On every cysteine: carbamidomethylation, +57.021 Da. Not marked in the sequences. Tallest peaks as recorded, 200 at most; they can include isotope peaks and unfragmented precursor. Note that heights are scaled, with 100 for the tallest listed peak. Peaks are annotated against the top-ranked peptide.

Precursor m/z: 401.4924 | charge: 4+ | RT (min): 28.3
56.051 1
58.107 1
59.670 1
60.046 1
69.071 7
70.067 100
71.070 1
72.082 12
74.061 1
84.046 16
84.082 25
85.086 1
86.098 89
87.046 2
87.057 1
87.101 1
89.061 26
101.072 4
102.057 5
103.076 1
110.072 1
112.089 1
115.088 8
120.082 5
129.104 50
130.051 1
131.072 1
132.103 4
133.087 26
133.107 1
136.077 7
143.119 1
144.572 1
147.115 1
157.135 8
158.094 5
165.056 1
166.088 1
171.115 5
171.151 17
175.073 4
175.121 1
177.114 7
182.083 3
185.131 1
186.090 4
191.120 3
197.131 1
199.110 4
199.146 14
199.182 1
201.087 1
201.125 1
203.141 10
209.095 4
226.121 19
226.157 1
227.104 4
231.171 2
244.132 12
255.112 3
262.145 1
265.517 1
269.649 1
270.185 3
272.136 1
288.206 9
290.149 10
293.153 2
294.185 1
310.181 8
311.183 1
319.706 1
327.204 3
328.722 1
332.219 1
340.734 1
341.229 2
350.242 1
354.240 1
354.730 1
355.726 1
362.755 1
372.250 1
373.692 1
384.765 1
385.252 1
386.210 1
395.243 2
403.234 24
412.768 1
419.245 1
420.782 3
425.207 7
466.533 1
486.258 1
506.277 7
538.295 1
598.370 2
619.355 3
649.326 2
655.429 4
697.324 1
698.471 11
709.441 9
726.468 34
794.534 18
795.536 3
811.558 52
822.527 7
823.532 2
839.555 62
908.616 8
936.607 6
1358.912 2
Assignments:
| m/z | ion |
|---|---|
| 182.083 | y1 |
| 310.181 | y2 |
| 425.207 | y3 |
| 538.295 | y4 |
| 269.649 | y4^2+ |
| 129.104 | b2^2+ |
| 655.429 | b5 |
| 726.468 | b6 |
| 839.555 | b7 |
| 936.607 | b8 |
| 293.153 | y2-17 |
| 649.326 | y5-17 |
| 373.692 | y6-17^2+ |
| 319.706 | b5-17^2+ |
| 709.441 | b6-17 |
| 354.730 | b6-18^2+ |
| 822.527 | b7-17 |
| 698.471 | a6 |
| 811.558 | a7 |
| 908.616 | a8 |
| 157.135 | int AI-28 |
| 185.131 | int AI |
| 226.121 | int PQ |
| 244.132 | int DK |
| 70.067 | imm(P) |
| 84.046 | imm(E-18) |
| 84.082 | imm(K-17) |
| 86.098 | imm(L/I) |
| 101.072 | imm(Q) |
| 102.057 | imm(E) |
| 112.089 | imm(R-17) |
| 136.077 | imm(Y) |
| 71.070 | imm(P) M+1 |
| 85.086 | imm(K-17) M+1 |
| 87.101 | imm(L/I) M+1 |
| 311.183 | y2 M+1 |
| 823.532 | b7-17 M+1 |
Top candidate: KKRIEAIPQIDKY at M+1 (50%) or KKRIEAIPQ[Deamidated]IDKY (40%)
The 1 Da shift has two readings: isotope or deamidation.
From protein: Glutathione S-transferase class-mu 26 kDa isozyme (P08515)
Location: 180-192
Observed mass: 1601.940 Da (M+1 peak)

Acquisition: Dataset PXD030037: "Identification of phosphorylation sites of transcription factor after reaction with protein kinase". Sample origin: Malus domestica. The sample: extract: in-gel chymotrypsin digest. Peptides were generated by digestion with chymotrypsin. MS instrument: Q Exactive.